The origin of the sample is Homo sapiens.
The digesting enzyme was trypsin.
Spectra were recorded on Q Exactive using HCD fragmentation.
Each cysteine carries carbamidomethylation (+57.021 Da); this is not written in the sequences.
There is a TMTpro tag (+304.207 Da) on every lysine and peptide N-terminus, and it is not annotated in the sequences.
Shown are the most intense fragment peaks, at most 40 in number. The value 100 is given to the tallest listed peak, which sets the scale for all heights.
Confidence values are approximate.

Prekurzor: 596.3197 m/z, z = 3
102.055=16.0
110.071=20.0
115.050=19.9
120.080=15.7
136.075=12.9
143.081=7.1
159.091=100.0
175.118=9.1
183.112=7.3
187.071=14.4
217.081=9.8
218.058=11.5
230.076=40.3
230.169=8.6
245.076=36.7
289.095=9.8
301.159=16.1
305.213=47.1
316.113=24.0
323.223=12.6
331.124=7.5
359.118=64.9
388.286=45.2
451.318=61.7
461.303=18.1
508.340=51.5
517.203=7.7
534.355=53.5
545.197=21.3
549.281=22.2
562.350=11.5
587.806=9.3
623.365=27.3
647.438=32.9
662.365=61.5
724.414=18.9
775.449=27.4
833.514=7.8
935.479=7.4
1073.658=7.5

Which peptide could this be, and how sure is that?
EDLLCGATDGK
Match confidence: confident

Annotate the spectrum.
{"y1": 451.318, "y2": 508.340, "y3": 623.365, "y4": 724.414, "b2": 549.281, "b3": 662.365, "b4": 775.449, "b5": 935.479, "int. CGA": 289.095, "immonium E": 102.055, "intact tag": 305.213}

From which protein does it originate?
Cation-independent mannose-6-phosphate receptor (IGF2R, P11717), residues 471 to 481.

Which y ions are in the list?
y1, y2, y3 and y4.

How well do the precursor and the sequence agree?
Compared with the calculated m/z (596.3215), the error amounts to -3.1 ppm.